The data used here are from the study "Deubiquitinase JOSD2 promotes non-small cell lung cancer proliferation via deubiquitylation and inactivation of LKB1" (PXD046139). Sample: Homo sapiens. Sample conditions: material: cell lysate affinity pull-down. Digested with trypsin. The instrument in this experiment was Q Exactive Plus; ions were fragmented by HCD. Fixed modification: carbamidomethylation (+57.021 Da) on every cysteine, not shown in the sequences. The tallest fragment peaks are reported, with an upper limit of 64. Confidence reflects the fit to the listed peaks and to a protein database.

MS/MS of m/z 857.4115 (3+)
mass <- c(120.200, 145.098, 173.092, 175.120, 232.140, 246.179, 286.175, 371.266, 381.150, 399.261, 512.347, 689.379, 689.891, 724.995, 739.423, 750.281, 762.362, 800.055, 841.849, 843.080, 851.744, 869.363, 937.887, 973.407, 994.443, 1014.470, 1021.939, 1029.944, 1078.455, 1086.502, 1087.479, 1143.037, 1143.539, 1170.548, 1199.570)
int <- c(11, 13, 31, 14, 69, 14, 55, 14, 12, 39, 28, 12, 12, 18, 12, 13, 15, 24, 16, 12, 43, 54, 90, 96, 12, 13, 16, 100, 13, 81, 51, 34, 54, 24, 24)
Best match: TAILLLAHGSRDEVNETCGEGDGR
Certainty: 90%
Not ruled out: -
Monoisotopic mass: 2569.2191 Da | Mass error: -2.5 ppm | Share of listed intensity explained: 79% | Cleavages seen: 11 of 23 | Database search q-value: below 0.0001 | Species: Homo sapiens | Order taken from the database: T1-A2, G9-E13, V14-T17, C18-D22
Fragment matches:
175.120 y1
232.140 y2
750.281 y7
869.363 y16 2+
937.887 y17 2+
973.407 y18 2+
1029.944 y19 2+
1086.502 y20 2+
1143.037 y21 2+
762.362 y21 3+
1199.570 y22 2+
800.055 y22 3+
173.092 b2
286.175 b3
399.261 b4
512.347 b5
689.379 b13 2+
145.098 a2
371.266 a4
851.744 parent-NH3 3+
1143.539 y21 2+ isotope